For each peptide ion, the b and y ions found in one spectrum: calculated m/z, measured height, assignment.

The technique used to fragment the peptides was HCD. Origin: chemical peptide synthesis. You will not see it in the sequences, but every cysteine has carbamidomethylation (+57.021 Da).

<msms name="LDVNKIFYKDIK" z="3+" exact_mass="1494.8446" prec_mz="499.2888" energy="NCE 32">
<x>147.1128 229.1183 260.1969 333.6947 342.2080 375.2238 407.2289 442.2296 463.7709 503.3188 527.8184 561.3213 570.3246 584.8398 618.8348 634.3741 666.3821 691.8876 813.4505 830.4771 926.5346 993.5404 1054.6295 1121.6354 1168.6725 1236.6624</x>
<ab>51 52 60 3 8 30 3 4 1 24 16 2 26 39 16 46 36 100 61 3 38 2 10 3 5 5</ab>
<assignment>"y1" "b2" "y2" "y5++" "b6++" "y3" "y6++" "b4" "y7++" "y4" "y8++" "b9++" "b5" "y9++" "b10++" "y10++" "y5" "y11++" "y6" "b7" "y7" "b8" "y8" "b9" "y9" "b10"</assignment>
</msms>

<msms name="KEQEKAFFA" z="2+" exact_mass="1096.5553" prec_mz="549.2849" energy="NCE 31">
<x>237.1234 258.1448 386.2034 431.2269 515.2460 583.3239 643.3409 712.3665 714.3781 840.4250 861.4465 969.4677</x>
<ab>100 9 18 21 14 15 29 14 37 11 65 23</ab>
<assignment>"y2" "b2" "b3" "b7++" "b4" "y5" "b5" "y6" "b6" "y7" "b7" "y8"</assignment>
</msms>

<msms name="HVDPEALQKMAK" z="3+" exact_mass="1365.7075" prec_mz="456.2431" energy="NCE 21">
<x>352.1616 395.2362 508.2839 565.7974 578.2569 605.3439 610.8082 615.3315 649.2940</x>
<ab>40 60 100 20 40 40 20 20 60</ab>
<assignment>"b3" "y7++" "y9++" "y10++" "b5" "y5" "b11++" "y11++" "b6"</assignment>
</msms>

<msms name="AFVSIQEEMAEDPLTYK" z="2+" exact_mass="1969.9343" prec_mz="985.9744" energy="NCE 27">
<x>147.1128 219.1128 310.1761 318.1812 405.2133 411.2238 518.2973 524.3079 621.3607 646.3559 727.3294 736.3876 775.3985 865.4302 904.4411 936.4673 1035.4816 1067.5078 1106.5187 1196.5504 1325.5930 1453.6515 1566.7356 1653.7676</x>
<ab>6 57 20 24 25 22 7 2 100 5 2 23 6 26 6 36 2 33 2 33 43 41 10 17</ab>
<assignment>"y1" "b2" "y2" "b3" "b4" "y3" "b5" "y4" "y5" "b6" "y12++" "y6" "b7" "y7" "b8" "y8" "b9" "y9" "b10" "y10" "y11" "y12" "y13" "y14"</assignment>
</msms>

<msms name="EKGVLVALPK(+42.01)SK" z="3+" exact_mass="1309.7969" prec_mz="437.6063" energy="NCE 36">
<x>147.1128 234.1448 251.1552 258.1448 315.1663 404.2504 414.2347 501.3031 527.3188 614.3872 626.3872 685.4243 697.4243</x>
<ab>5 8 18 12 1 23 6 100 9 8 7 8 8</ab>
<assignment>"y1" "y2" "y4++" "b2" "b3" "y3" "b4" "y4" "b5" "y5" "b6" "y6" "b7"</assignment>
</msms>

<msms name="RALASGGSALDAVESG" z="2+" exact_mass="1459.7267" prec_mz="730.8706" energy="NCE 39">
<x>163.0713 228.1455 292.1139 341.2296 350.6905 386.2090 412.2667 442.7511 499.2987 500.2645 535.7831 556.3202 613.3416 700.3737 771.4108 884.4948 999.5218 1070.5588 1169.6273 1298.6699</x>
<ab>18 1 3 5 6 8 9 5 8 7 1 5 10 28 64 10 100 39 5 2</ab>
<assignment>"y2" "b2" "y3" "b3" "b8++" "b9++" "b4" "b10++" "b5" "b11++" "b12++" "b6" "b7" "b8" "b9" "b10" "b11" "b12" "b13" "b14"</assignment>
</msms>